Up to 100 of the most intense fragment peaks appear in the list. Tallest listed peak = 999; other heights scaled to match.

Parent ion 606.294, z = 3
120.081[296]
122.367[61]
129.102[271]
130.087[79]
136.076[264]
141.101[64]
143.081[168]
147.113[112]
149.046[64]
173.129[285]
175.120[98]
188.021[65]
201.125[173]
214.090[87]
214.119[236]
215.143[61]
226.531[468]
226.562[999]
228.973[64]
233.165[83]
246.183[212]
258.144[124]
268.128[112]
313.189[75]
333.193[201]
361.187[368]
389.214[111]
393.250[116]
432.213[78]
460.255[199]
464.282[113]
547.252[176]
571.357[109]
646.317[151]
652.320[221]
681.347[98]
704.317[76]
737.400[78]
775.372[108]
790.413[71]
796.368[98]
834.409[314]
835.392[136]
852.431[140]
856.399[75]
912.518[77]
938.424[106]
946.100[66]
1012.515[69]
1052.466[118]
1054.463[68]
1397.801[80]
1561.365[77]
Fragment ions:
- y1, 175.120
- y4, 432.213
- y5, 547.252
- y6, 646.317
- y8, 834.409
- y10, 1052.466
- b6, 652.320
- b8, 852.431
- y16-H2O 2+, 856.399
- imm(F), 120.081
Potential peptides:
* SRGFGFISMSTVDEAGR [99%]
Mods: none
Matched intensity: 20%
Backbone bonds with an ion: 8 of 16
Measured neutral mass: 1815.860 Da
Order not fixed by the main ion series: S1-F6, S10-T11, E14-G16

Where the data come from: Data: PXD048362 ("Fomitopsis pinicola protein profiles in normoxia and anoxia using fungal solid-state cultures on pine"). Sample organism: Fomitopsis pinicola. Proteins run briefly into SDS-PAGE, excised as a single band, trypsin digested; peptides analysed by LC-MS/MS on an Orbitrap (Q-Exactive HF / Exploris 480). The proteins were cleaved with trypsin. The mass spectrometer used for acquisition was Orbitrap Exploris 480.